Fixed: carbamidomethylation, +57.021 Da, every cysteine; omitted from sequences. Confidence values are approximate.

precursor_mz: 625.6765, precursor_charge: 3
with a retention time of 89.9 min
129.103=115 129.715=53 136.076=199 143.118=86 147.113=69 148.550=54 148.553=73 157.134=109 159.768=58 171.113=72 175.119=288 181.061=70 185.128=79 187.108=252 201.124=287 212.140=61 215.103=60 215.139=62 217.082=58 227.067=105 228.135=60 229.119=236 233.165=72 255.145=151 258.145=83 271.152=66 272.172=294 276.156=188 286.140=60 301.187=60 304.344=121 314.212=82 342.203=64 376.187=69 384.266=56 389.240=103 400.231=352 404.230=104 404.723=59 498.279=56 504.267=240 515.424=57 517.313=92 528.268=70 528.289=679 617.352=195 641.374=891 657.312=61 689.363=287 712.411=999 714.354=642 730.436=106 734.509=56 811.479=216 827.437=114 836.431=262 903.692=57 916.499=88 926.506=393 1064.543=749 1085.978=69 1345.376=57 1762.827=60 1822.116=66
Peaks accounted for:
y1 +R: 175.119
y2 +P: 272.172
y3 +Q: 400.231
y4 +Q: 528.289
y5 +I: 641.374
y6 +A: 712.411
y7 +V: 811.479
y8 +D: 926.506
b3 +KFQ: 404.230
b4 +I: 517.313
b6 +GD: 689.363
b7 +F: 836.431
b9 +ID: 1064.543
y2-17: 255.145
IG-28 internal: 143.118
AI-28 internal: 157.134
IG internal: 171.113
AI internal: 185.128
DV-28 internal: 187.108
ID-28 internal: 201.124
DV internal: 215.103
ID internal: 229.119
IGD internal: 286.140
DFI internal: 376.187
What it could be:
* KFQIGDFIDVAIQQPR [near certain]
Modified residues: none | Calculated monoisotopic mass: 1874.0050 Da | Backbone bonds with an ion: 12 of 15 | Order not shown by the fragments: K1-Q3, G5-D6
Another precursor seems to contribute: NRLNSELEDALIDLEK [z=3] - y1 147.113, b2 271.152, y2 276.156, y3 389.240, b4 498.279, y4 504.267, y5 617.352, b6 714.354, y6 730.436, b7 827.437, y8 916.499

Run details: The digesting enzyme was trypsin. MS instrument: Q Exactive.